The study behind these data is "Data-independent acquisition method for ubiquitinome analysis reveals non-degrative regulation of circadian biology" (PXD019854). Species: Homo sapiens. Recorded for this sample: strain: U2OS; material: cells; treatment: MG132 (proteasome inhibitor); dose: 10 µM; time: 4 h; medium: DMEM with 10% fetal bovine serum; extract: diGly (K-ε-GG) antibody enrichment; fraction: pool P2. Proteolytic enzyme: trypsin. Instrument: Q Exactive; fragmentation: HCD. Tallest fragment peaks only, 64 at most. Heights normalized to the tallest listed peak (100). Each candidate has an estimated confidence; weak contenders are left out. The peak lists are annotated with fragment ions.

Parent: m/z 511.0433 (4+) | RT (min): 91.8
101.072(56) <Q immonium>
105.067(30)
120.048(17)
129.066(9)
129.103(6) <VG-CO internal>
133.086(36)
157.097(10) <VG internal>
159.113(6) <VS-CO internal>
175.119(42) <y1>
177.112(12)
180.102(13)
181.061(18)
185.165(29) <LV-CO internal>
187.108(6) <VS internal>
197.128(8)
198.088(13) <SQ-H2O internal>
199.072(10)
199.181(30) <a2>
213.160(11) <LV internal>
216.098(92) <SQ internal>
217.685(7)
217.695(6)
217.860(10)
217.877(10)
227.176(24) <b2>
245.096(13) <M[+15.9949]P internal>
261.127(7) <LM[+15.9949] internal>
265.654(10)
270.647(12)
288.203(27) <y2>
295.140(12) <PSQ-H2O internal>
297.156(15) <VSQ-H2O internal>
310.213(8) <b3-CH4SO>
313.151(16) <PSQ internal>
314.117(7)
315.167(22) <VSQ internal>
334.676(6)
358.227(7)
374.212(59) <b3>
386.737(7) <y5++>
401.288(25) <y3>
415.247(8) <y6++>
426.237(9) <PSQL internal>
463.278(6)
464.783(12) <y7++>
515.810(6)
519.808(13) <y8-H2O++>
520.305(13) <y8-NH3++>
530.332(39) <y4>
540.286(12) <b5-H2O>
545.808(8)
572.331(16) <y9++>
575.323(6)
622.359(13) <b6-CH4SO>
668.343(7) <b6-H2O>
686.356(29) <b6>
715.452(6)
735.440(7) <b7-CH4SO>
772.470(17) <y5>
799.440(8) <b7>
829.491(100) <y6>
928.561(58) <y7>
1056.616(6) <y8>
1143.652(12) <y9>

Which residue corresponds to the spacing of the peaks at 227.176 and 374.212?
The gap is 147.036, which matches methionine (M) with oxidation, residue mass 147.035.

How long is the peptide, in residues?
17 residues.

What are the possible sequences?
LLM[+15.9949]PSQLVSQVGK[+114.0429]ELLR
Confidence: confident